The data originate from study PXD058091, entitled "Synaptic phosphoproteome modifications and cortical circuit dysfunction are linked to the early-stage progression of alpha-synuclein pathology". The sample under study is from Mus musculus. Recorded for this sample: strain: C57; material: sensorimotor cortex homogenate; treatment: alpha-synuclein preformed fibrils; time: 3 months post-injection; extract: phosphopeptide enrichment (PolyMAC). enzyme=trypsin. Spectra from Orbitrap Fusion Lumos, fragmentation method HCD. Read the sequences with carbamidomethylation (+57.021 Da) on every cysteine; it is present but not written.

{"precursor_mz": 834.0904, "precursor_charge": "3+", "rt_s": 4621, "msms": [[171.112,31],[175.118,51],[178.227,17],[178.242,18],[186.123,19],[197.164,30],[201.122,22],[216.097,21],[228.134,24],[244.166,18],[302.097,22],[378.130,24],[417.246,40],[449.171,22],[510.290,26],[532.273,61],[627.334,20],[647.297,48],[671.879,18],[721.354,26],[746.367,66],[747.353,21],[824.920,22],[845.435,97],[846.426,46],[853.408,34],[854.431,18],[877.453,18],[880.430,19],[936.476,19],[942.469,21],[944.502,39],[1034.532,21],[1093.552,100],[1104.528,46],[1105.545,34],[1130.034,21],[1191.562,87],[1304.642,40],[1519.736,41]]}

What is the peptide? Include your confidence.
1) KIFDDAYKSQLSCVVVDDIER: 90%

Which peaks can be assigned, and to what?
175.118 y1, 186.123 b3-H2O++, 201.122 int. LS, 216.097 int. SQ, 302.097 int. DDA, 378.130 int. FDD, 417.246 y3, 532.273 y4, 647.297 y5, 746.367 y6, 845.435 y7, 853.408 b7, 944.502 y8, 1104.528 y9, 1130.034 y19++, 1191.562 y10, 1304.642 y11, 1519.736 y13